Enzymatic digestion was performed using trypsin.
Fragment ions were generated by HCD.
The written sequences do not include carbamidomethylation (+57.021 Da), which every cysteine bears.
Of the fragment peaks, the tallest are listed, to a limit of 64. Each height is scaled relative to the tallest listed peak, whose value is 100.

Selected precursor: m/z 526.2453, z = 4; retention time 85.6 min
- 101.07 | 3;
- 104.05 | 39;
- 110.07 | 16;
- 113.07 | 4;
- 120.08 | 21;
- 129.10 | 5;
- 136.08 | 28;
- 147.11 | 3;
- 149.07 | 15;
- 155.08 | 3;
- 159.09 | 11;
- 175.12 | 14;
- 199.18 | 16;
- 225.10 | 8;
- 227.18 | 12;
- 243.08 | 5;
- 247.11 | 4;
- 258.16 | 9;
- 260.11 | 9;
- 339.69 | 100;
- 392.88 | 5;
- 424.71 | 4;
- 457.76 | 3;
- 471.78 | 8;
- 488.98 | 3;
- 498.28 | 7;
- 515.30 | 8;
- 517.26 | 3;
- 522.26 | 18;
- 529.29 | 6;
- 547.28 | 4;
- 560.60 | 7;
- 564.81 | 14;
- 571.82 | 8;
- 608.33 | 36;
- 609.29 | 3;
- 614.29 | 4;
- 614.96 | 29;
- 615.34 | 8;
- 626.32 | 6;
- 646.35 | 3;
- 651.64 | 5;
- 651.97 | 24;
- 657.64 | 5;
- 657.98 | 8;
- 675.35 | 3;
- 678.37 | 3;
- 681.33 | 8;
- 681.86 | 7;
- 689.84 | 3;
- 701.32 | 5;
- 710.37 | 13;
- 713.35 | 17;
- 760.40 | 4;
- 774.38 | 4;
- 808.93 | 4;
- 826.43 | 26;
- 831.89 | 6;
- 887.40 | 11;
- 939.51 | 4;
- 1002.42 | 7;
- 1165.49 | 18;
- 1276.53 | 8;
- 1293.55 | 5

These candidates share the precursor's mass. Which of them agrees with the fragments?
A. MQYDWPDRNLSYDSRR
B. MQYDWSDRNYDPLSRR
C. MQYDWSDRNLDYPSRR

Selected: C, MQYDWSDRNLDYPSRR.

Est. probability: 0.99
What each peak is: {"339.69": "y5^2", "104.05": "imm M", "614.96": "y14^3", "136.08": "imm Y", "522.26": "y12^3", "175.12": "y1", "159.09": "imm W", "260.11": "b2", "258.16": "y4^2", "515.30": "y4", "681.33": "y11-17^2", "657.98": "y15^3 M+1", "560.60": "y13^3", "498.28": "y4-17", "831.89": "y13-17^2", "243.08": "b2-17", "657.64": "y15^3", "392.88": "y9^3", "774.38": "y12-17^2", "678.37": "y5", "101.07": "imm Q", "689.84": "y11^2"}